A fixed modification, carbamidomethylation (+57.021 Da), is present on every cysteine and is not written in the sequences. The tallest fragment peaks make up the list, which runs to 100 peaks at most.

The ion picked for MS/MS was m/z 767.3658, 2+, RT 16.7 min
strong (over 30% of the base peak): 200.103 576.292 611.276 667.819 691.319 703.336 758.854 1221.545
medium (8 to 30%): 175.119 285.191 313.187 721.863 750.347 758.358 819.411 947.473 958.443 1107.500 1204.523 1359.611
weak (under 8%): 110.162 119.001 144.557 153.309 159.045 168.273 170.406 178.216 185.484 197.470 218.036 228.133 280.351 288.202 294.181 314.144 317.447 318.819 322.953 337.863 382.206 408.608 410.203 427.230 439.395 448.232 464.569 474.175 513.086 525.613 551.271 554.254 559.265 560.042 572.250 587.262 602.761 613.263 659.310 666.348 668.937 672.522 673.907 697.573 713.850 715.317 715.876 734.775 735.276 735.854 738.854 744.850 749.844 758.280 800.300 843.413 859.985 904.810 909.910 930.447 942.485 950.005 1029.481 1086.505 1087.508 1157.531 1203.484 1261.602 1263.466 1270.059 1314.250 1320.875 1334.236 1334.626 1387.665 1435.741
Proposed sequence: GAAINCQKDQCLR
Probability correct: 0.99
Also possible: nothing close
Modifications: only the fixed ones; Chemical formula: C60H104N22O21S2; Monoisotopic mass: 1532.7188 Da; Mass error: -1.1 ppm; Explained intensity: 77%; Order not shown by the fragments: none
Interpreted peaks: 175.119 = y1+, 200.103 = b3+, 228.133 = IN internal, 285.191 = a4+, 288.202 = y2+, 313.187 = b4+, 427.230 = b5+, 448.232 = y3+, 554.254 = y8++, 559.265 = y4-NH3+, 576.292 = y4+, 587.262 = b6+, 602.761 = y9-NH3++, 611.276 = y9++, 659.310 = y10-NH3++, 667.819 = y10++, 691.319 = y5+, 703.336 = y11++, 715.317 = b7+, 738.854 = y12++, 758.358 = p-H2O++, 758.854 = p-NH3++, 819.411 = y6+, 843.413 = b8+, 930.447 = y7-NH3+, 947.473 = y7+, 958.443 = b9+, 1086.505 = b10+, 1107.500 = y8+, 1204.523 = y9-NH3+, 1221.545 = y9+, 1334.626 = y10+, 1359.611 = b12+, 1387.665 = y11-H2O+

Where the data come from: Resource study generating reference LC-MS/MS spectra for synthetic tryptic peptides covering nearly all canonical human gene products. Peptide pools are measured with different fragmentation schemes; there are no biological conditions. Recorded for this sample: run type: standard. Peptide fragmentation: HCD. Source: synthetic peptides.